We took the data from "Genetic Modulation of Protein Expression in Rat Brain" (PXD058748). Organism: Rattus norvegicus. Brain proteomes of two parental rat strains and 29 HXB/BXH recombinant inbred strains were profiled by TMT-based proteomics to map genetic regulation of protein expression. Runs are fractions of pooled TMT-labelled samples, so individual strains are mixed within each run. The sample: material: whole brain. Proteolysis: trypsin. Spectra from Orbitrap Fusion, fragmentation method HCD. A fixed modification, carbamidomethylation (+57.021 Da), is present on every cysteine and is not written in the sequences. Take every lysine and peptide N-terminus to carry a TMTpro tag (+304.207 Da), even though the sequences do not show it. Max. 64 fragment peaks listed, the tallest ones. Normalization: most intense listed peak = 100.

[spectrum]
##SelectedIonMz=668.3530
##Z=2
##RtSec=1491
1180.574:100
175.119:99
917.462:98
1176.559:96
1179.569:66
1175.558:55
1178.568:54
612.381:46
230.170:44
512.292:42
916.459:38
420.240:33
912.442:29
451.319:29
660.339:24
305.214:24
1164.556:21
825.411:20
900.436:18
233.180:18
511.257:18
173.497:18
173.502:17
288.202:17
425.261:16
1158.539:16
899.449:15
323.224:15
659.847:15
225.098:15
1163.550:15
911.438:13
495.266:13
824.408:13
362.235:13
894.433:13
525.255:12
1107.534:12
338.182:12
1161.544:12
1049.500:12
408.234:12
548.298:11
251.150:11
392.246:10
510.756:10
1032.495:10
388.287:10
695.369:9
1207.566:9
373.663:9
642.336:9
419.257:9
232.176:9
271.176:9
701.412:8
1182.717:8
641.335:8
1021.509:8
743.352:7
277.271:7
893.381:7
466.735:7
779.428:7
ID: DQFESHLR
Confidence: 0.99
Modified residues: only the fixed ones; Bond coverage: 7 of 7; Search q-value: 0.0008; Protein: Acid ceramidase (Asah1, Q6P7S1)
Ion assignments: 175.119 (y1); 271.176 (y2-NH3); 288.202 (y2); 305.214 (tag ion); 338.182 (internal SHL); 392.246 (a1); 408.234 (y3-NH3); 420.240 (b1); 425.261 (y3); 495.266 (y4-NH3); 512.292 (y4); 548.298 (b2); 641.335 (y5); 695.369 (b3); 824.408 (b4); 911.438 (b5); 916.459 (y7)